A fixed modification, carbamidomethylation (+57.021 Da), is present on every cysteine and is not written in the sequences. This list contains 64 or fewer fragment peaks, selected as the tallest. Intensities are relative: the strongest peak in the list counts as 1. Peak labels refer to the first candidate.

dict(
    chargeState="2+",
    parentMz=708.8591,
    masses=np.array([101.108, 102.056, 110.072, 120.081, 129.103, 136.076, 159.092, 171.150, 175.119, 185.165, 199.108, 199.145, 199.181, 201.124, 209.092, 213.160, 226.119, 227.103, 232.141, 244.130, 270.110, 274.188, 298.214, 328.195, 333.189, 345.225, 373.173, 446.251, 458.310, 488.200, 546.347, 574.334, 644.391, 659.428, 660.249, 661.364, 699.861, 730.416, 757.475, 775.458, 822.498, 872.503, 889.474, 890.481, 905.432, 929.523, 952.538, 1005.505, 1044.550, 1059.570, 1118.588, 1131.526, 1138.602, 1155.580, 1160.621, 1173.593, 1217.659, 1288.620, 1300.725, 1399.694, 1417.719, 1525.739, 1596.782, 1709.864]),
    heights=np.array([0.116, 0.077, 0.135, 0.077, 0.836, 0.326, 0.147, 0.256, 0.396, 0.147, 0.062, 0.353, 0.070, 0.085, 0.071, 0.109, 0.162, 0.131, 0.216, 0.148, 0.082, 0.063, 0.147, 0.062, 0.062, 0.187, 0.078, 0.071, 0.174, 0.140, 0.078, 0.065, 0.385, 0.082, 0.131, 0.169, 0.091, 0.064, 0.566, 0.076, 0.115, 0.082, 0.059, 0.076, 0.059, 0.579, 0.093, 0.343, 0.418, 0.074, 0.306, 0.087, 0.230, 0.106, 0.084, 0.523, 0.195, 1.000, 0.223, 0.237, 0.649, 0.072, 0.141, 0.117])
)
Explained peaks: 175.119 [y1 +R] | 232.141 [y2 +G] | 345.225 [y3 +L] | 458.310 [y4 +L] | 644.391 [y5 +W] | 757.475 [y6 +I] | 872.503 [y7 +D] | 929.523 [y8 +G] | 1044.550 [y9 +D] | 1173.593 [y10 +E] | 1288.620 [y11 +D] | 244.130 [b2 +KD] | 373.173 [b3 +E] | 488.200 [b4 +D] | 660.249 [b6 +GD] | 328.195 [y3-NH3] | 1155.580 [y10-H2O] | 226.119 [b2-H2O] | 227.103 [b2-NH3] | 101.108 [a1] | 699.861 [precursor-H2O²⁺] | 102.056 [E immonium] | 159.092 [W immonium]
First choice: KDEDGDIWLLGR 0.99
Mods: none
Formula: C62H97N17O21
Explained intensity: 47%
Bond coverage: 11 of 11
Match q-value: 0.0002
Protein's organism: Streptomyces rimosus

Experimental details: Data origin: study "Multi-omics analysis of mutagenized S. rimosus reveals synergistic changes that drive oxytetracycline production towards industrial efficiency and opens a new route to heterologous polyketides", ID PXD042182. Sample organism: Streptomyces rimosus subsp. rimosus. The sample was digested using trypsin. Analysis was carried out on Q Exactive HF. The software merged each recognised isotope cluster into one peak at charge 1.